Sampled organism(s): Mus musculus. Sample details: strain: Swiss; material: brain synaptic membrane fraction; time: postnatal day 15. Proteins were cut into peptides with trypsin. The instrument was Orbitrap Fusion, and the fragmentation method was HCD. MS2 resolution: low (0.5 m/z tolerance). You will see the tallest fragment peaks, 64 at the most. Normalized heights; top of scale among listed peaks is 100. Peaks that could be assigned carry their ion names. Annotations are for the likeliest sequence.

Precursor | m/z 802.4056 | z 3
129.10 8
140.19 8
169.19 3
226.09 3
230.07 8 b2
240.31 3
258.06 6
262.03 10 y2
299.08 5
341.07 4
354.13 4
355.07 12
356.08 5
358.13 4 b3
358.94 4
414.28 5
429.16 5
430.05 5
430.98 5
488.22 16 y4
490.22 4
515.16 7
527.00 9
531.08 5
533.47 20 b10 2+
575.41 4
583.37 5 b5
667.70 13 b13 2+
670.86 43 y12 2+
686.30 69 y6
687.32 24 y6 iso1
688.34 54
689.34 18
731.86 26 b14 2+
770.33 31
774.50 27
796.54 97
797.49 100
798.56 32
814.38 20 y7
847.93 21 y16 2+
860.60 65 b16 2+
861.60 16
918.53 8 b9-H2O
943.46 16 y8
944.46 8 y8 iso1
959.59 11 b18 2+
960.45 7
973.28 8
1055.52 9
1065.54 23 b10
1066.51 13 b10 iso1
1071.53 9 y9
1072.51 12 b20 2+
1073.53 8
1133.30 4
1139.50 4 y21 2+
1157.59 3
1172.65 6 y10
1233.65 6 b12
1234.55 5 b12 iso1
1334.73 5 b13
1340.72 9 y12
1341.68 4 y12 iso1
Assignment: KTKPQQPAGEPATQEQPTPESR - very strong
Mods: none; Calculated mass: 2404.1983 Da; Protein match: Rabphilin-3A (Rph3a, P47708); Protein positions: 171-192; Organism: Mus musculus; Order not shown by the fragments: P4-Q5, P7-E10, P11-A12, P17-T18, P19-E20, S21-R22